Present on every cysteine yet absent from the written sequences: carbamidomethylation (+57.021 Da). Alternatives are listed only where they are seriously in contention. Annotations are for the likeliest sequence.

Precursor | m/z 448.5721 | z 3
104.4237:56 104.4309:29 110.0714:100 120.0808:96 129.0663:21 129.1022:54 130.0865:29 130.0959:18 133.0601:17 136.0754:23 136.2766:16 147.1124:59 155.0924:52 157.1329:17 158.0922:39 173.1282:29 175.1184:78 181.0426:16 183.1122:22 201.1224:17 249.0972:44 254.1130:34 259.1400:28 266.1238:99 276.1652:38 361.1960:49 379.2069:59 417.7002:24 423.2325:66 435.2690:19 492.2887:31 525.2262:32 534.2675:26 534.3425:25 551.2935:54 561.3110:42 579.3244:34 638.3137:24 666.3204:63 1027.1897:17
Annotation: 110.0714: immonium H, 120.0808: immonium F, 158.0922: y1-NH3, 173.1282: int LS-CO, 175.1184: y1, 183.1122: int LS-H2O, 201.1224: int LS, 249.0972: b2-NH3, 259.1400: y2-NH3, 266.1238: b2, 276.1652: y2, 361.1960: b3-H2O, 379.2069: b3, 423.2325: y3, 492.2887: b4, 534.2675: y4-NH3, 551.2935: y4, 561.3110: b5-H2O, 579.3244: b5, 666.3204: y5
Suggested sequence: HQLLSVDQFTR
Conf.: confident
Alternative assignments: none
PTMs: none
Molecular formula: C59H94N18O18
Precursor mass error: -3.6 ppm
Intensity explained: 64%
Cleavages seen: 9 of 10
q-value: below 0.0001
Protein match: Aspartate carbamoyltransferase (pyrB_1, A0ABR4RD14)
Location: 103-113
Organism: Bordetella bronchiseptica
Precursor neutral mass: 1342.694 Da

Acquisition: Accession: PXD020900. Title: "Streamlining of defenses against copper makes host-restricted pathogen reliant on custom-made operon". Source organism: Bordetella bronchiseptica. The sample: material: cells; medium: Stainer-Scholte medium. The digest was prepared with trypsin. Instrument for these spectra: Q Exactive.